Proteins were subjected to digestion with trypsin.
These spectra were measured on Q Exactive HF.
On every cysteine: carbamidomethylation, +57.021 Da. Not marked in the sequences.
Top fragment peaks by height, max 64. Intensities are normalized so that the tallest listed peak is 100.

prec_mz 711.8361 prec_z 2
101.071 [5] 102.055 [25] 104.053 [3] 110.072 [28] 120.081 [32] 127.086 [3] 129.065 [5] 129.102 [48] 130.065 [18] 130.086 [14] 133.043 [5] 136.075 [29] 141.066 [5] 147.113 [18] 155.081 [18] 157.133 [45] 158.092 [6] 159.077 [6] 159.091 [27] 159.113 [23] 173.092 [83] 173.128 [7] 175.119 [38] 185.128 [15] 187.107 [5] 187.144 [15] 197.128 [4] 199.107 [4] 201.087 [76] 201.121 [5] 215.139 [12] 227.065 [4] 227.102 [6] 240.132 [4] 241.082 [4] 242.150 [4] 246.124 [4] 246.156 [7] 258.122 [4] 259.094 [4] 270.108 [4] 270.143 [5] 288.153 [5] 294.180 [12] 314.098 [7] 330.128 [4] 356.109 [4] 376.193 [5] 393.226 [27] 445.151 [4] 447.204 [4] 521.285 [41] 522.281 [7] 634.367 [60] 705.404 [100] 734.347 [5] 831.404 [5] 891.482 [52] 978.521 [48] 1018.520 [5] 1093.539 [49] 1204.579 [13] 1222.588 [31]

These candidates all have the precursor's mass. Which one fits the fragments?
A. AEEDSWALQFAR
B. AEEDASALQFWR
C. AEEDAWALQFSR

The answer is AEEDSWALQFAR, option A. Matched b and y fragment ions: 13 for A, 7 for B and 7 for C.

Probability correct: 0.99
Peak labels:
m/z 175.119: y(1)
m/z 246.156: y(2)
m/z 393.226: y(3)
m/z 521.285: y(4)
m/z 634.367: y(5)
m/z 705.404: y(6)
m/z 891.482: y(7)
m/z 978.521: y(8)
m/z 1093.539: y(9)
m/z 1222.588: y(10)
m/z 201.087: b(2)
m/z 330.128: b(3)
m/z 445.151: b(4)
m/z 158.092: y(1)-NH3
m/z 376.193: y(3)-NH3
m/z 1204.579: y(10)-H2O
m/z 173.092: a(2)
m/z 157.133: AL-CO internal
m/z 185.128: AL internal
m/z 241.082: EE-H2O internal
m/z 242.150: LQ internal
m/z 258.122: WA internal
m/z 259.094: EE internal
m/z 101.071: Imm-Q
m/z 102.055: Imm-E
m/z 120.081: Imm-F
m/z 159.091: Imm-W